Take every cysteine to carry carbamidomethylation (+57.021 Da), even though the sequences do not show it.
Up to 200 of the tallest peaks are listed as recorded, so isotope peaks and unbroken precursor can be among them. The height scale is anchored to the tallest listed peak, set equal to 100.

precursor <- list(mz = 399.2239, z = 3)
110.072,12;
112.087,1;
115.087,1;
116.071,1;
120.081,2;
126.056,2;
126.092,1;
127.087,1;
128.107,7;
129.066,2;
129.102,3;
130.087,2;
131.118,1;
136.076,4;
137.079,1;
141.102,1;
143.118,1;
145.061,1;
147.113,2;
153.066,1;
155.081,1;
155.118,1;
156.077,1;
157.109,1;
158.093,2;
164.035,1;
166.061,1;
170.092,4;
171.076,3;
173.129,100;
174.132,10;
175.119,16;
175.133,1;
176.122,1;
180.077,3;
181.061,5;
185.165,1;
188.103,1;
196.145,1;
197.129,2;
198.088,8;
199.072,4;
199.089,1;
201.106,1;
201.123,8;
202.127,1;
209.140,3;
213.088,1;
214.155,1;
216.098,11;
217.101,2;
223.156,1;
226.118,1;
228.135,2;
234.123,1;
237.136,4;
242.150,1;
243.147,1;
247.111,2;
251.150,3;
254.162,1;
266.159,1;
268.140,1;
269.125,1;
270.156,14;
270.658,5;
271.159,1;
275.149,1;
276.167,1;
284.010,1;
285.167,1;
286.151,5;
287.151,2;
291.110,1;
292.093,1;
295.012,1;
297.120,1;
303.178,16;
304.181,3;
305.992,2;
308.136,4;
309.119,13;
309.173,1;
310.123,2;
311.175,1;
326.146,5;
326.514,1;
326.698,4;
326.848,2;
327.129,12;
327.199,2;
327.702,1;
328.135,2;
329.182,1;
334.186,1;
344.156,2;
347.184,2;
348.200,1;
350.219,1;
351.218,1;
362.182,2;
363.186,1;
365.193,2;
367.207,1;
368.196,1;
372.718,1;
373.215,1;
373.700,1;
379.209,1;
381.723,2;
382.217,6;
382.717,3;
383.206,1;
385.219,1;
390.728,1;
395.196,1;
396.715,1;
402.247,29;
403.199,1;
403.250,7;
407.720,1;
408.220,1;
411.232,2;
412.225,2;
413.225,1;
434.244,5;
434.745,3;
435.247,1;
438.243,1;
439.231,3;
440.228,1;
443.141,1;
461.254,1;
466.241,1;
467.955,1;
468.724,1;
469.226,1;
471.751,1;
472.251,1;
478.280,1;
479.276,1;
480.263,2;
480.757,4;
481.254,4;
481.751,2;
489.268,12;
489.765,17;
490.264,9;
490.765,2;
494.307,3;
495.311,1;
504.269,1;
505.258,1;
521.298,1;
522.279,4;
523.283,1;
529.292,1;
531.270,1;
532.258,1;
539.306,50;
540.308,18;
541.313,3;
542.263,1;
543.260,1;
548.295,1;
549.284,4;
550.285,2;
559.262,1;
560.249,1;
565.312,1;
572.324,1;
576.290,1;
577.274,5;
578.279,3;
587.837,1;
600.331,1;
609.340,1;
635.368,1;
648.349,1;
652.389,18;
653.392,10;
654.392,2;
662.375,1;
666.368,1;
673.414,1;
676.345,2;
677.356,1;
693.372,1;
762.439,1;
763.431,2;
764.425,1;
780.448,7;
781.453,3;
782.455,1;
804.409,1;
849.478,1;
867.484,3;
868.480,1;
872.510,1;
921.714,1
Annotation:
175.119 y(1)
303.178 y(2)
402.247 y(3)
539.306 y(4)
270.156 y(4)^2
652.389 y(5)
326.698 y(5)^2
780.448 y(6)
390.728 y(6)^2
867.484 y(7)
434.244 y(7)^2
201.123 b(2)
329.182 b(3)
157.109 y(1)-H2O
158.093 y(1)-NH3
285.167 y(2)-H2O
286.151 y(2)-NH3
385.219 y(3)-NH3
521.298 y(4)-H2O
522.279 y(4)-NH3
635.368 y(5)-NH3
382.217 y(6)-NH3^2
489.268 y(8)-H2O^2
489.765 y(8)-NH3^2
311.175 b(3)-H2O
438.243 b(8)-H2O^2
173.129 a(2)
188.103 QS-CO internal
198.088 QS-H2O internal
209.140 HV-CO internal
214.155 LQ-CO internal
216.098 QS internal
223.156 IH-CO internal
228.135 VQ internal
237.136 HV internal
242.150 LQ internal
251.150 IH internal
326.146 QSQ-H2O internal
344.156 QSQ internal
350.219 IHV internal
365.193 HVQ internal
379.209 QIH internal
466.241 SQIH internal
478.280 QIHV internal
110.072 H immonium
112.087 R-NH3 immonium
174.132 a(2)+i
176.122 y(1)+i
199.089 QS-H2O internal+i
202.127 b(2)+i
217.101 QS internal+i
270.658 y(4)^2+i
271.159 y(4)^2+2i
304.181 y(2)+i
327.199 y(5)^2+i
327.702 y(5)^2+2i
382.717 y(6)-NH3^2+i
403.250 y(3)+i
434.745 y(7)^2+i
435.247 y(7)^2+2i
490.264 y(8)-NH3^2+i
490.765 y(8)-NH3^2+2i
523.283 y(4)-NH3+i
540.308 y(4)+i
541.313 y(4)+2i
653.392 y(5)+i
654.392 y(5)+2i
781.453 y(6)+i
782.455 y(6)+2i
868.480 y(7)+i
Best candidate: SLQSQIHVQR (almost certain)
Molecular formula: C50H86N18O16; Calculated mass: 1194.6469 Da; Bonds covered: 8 of 9; Taxon: Homo sapiens; Observed mass: 1194.650 Da; Order taken from the database: S1-L2

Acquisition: The analysed material came from Homo sapiens. Precursor fragmentation: HCD.